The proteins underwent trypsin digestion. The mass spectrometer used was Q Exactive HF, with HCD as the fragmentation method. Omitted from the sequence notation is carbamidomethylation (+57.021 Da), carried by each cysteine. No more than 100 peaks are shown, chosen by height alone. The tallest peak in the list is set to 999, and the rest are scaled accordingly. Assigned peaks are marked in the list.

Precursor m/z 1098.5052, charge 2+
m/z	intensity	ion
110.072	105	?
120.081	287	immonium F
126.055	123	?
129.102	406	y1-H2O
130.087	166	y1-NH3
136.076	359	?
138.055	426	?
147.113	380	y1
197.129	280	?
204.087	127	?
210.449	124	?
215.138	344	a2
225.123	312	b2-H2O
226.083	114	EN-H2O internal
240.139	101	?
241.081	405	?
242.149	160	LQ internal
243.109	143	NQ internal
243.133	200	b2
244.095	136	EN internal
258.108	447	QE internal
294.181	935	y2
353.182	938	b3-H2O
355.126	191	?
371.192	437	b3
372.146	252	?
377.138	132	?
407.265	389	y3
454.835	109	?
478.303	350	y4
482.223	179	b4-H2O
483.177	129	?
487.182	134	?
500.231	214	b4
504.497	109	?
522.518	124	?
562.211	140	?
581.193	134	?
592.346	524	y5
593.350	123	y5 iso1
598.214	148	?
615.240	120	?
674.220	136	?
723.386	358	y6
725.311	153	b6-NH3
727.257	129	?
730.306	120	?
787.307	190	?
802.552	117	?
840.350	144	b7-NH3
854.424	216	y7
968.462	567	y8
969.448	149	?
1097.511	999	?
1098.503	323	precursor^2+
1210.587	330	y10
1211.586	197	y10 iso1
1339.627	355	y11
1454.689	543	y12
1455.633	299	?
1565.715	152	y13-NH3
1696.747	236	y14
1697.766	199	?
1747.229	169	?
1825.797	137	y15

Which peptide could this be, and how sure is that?
ELQENQDEIENMMNAIFK - firm, 99%

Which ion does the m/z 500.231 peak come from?
m/z 500.231, ion b4, the first 4 residues (ELQE), charge 1+.

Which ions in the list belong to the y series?
y1, y2, y3, y4, y5, y6, y7, y8, y10, y11, y12, y14 and y15.